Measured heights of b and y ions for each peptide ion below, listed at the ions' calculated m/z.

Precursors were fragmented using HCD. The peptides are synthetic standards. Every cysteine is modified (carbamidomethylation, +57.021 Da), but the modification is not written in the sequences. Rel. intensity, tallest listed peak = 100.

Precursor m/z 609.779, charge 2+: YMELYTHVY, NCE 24
182.081  9 (y1+)
281.150  4 (y2+)
295.111  41 (b2+)
341.663  1 (y5++)
418.208  8 (y3+)
424.154  28 (b3+)
462.727  1 (y7++)
469.707  4 (b7++)
519.256  20 (y4+)
528.247  7 (y8++)
537.238  9 (b4+)
682.320  34 (y5+)
700.301  2 (b5+)
795.404  35 (y6+)
801.349  1 (b6+)
924.446  100 (y7+)
938.408  5 (b7+)
1037.476  5 (b8+)
1055.487  17 (y8+)

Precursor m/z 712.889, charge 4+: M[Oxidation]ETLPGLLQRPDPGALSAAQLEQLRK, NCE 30
147.113  5 (y1+)
277.085  19 (b2+)
303.214  1 (y2+)
378.133  15 (b3+)
416.298  1 (y3+)
457.775  1 (y7++)
491.217  4 (b4+)
493.293  7 (y8++)
528.812  1 (y9++)
572.328  4 (y10++)
628.870  2 (y11++)
673.399  8 (y5+)
741.425  13 (y14++)
754.429  3 (y21+++)
761.390  1 (b14++)
786.483  8 (y6+)
786.780  100 (y22+++)
796.909  2 (b15++)
824.475  14 (y23+++)
847.465  2 (y16++)
853.451  3 (b16++)
858.157  8 (y24+++)
914.542  7 (y7+)
932.485  2 (b18++)
985.579  6 (y8+)
1056.616  3 (y9+)
1143.648  4 (y10+)
1179.666  7 (y22++)

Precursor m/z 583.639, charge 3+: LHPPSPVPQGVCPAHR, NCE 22
175.119  1 (y1+)
251.150  29 (b2+)
315.174  3 (b6++)
320.653  1 (y5++)
348.203  1 (b3+)
364.708  1 (b7++)
370.187  1 (y6++)
398.698  1 (y7++)
413.235  1 (b8++)
477.264  1 (b9++)
480.268  3 (y4+)
505.775  2 (b10++)
511.253  24 (y9++)
532.288  1 (b5+)
555.309  2 (b11++)
635.324  1 (b12++)
640.298  4 (y5+)
701.356  4 (y13++)
728.409  13 (b7+)
739.367  1 (y6+)
749.883  100 (y14++)
796.388  4 (y7+)
924.447  1 (y8+)
953.520  1 (b9+)
1010.542  1 (b10+)
1021.500  3 (y9+)
1109.610  1 (b11+)

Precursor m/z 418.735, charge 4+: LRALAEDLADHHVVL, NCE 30
132.102  52 (y1+)
202.124  3 (y5+++)
227.660  3 (b4++)
231.170  25 (y2+)
270.192  29 (b2+)
341.230  72 (b3+)
448.234  3 (b12+++)
452.256  6 (y8++)
454.314  100 (b4+)
467.298  5 (y4+)
509.769  10 (y9++)
525.351  59 (b5+)
574.291  8 (y10++)
603.317  9 (b11++)
654.393  5 (b6+)
671.847  18 (b12++)
719.383  5 (y6+)
769.420  19 (b7+)
790.421  8 (y7+)
1018.532  3 (y9+)
1068.568  8 (b10+)
1205.627  12 (b11+)

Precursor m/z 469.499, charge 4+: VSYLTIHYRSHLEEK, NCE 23
147.113  2 (y1+)
187.108  12 (b2+)
276.155  4 (y2+)
400.204  3 (y9+++)
437.898  1 (y10+++)
449.741  1 (y7++)
463.255  5 (b4+)
471.581  6 (y11+++)
509.276  18 (y12+++)
518.282  1 (y4+)
531.272  3 (y8++)
533.947  1 (b13+++)
563.630  63 (y13+++)
564.303  29 (b5+)
567.309  1 (b9++)
592.641  100 (y14+++)
599.802  9 (y9++)
656.344  8 (y10++)
706.868  45 (y11++)
763.410  39 (y12++)
844.941  1 (y13++)

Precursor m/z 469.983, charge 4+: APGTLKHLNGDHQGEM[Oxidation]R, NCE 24
169.097  12 (b2+)
175.119  1 (y1+)
226.119  2 (b3+)
318.642  8 (y5++)
322.154  4 (y2+)
327.166  2 (b4+)
387.172  5 (y6++)
391.509  3 (y10+++)
409.748  3 (b8++)
414.551  2 (b12+++)
437.195  8 (y11+++)
440.250  1 (b5+)
457.237  8 (b13+++)
473.196  3 (y8++)
476.244  1 (b14+++)
479.893  3 (y12+++)
508.218  13 (y4+)
517.588  6 (y13+++)
519.259  2 (b15+++)
530.217  9 (y9++)
552.793  2 (b11++)
570.278  100 (y15+++)
586.759  8 (y10++)
602.629  46 (y16+++)
621.323  12 (b12++)
636.277  6 (y5+)
655.289  6 (y11++)

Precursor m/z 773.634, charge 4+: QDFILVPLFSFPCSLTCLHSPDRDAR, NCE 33
175.119  6 (y1+)
244.093  8 (b2+)
246.156  43 (y2+)
361.183  2 (y3+)
391.161  13 (b3+)
408.702  1 (y7++)
477.231  2 (y8++)
504.245  8 (b4+)
517.284  6 (y4+)
563.259  1 (y14+++)
595.610  20 (y15+++)
613.788  1 (y10++)
617.329  10 (b5+)
644.633  2 (y16+++)
664.312  4 (y11++)
716.398  19 (b6+)
720.854  5 (y12++)
764.370  14 (y13++)
813.451  2 (b7+)
816.396  1 (y7+)
844.386  14 (y14++)
892.912  100 (y15++)
926.535  4 (b8+)
966.446  11 (y16++)
1009.962  21 (y17++)
1083.496  18 (y18++)
1140.038  3 (y19++)
1188.565  8 (y20++)
1327.617  1 (y11+)

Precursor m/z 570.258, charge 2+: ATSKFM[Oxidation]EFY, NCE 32
173.092  36 (b2+)
182.081  100 (y1+)
329.150  29 (y2+)
341.665  7 (b6++)
388.219  3 (b4+)
406.186  4 (b7++)
458.192  2 (y3+)
535.287  16 (b5+)
605.228  2 (y4+)
682.323  20 (b6+)
752.296  2 (y5+)
811.365  60 (b7+)
880.391  2 (y6+)
958.434  9 (b8+)
967.423  16 (y7+)
1068.471  2 (y8+)

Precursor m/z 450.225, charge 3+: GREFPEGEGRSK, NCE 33
147.113  1 (y1+)
172.090  1 (b3++)
214.130  4 (b2+)
224.137  3 (y4++)
234.145  1 (y2+)
245.624  1 (b4++)
288.659  1 (y5++)
294.150  22 (b5++)
317.169  9 (y6++)
343.172  19 (b3+)
358.672  2 (b6++)
387.182  1 (b7++)
390.246  1 (y3+)
430.217  6 (y8++)
447.267  27 (y4+)
490.241  100 (b4+)
503.751  1 (y9++)
576.310  10 (y5+)
587.294  1 (b5+)
601.781  1 (b11++)
633.331  62 (y6+)
716.336  8 (b6+)
762.374  19 (y7+)
773.358  6 (b7+)
859.427  2 (y8+)
902.400  1 (b8+)

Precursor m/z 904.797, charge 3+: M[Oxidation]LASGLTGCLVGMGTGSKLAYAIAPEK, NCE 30
147.113  29 (y1+)
261.127  100 (b2+)
332.164  63 (b3+)
373.208  100 (y3+)
444.245  41 (y4+)
557.329  8 (y5+)
628.366  9 (y6+)
791.430  11 (y7+)
797.419  34 (y16++)
1012.021  28 (y20++)
1062.545  54 (y21++)
1147.598  28 (y23++)
1191.114  29 (y24++)
1226.632  42 (y25++)
1405.769  22 (y14+)
1593.830  25 (y16+)

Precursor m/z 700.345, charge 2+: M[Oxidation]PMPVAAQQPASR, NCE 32
175.119  3 (y1+)
245.095  33 (b2+)
262.151  2 (y2+)
333.188  1 (y3+)
376.136  30 (b3+)
379.201  1 (y7++)
430.241  12 (y4+)
473.189  1 (b4+)
512.780  16 (y10++)
558.299  5 (y5+)
572.257  3 (b5+)
578.301  5 (y11++)
626.827  1 (y12++)
643.294  1 (b6+)
686.358  7 (y6+)
757.395  14 (y7+)
828.432  27 (y8+)
927.501  7 (y9+)
1024.553  100 (y10+)
1155.594  6 (y11+)
1252.647  2 (y12+)

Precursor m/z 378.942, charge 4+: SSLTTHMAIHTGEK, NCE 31
147.113  97 (y1+)
167.092  7 (y3++)
175.071  39 (b2+)
276.155  21 (y2+)
286.145  20 (y5++)
333.177  40 (y3+)
341.840  8 (y9+++)
375.522  7 (y10+++)
378.206  12 (y7++)
409.205  21 (y11+++)
434.225  80 (y4+)
443.726  10 (y8++)
446.899  7 (y12+++)
512.256  100 (y9++)
562.779  30 (y10++)
571.283  55 (y5+)
613.303  26 (y11++)
684.367  29 (y6+)
755.405  57 (y7+)
886.445  74 (y8+)
1023.504  8 (y9+)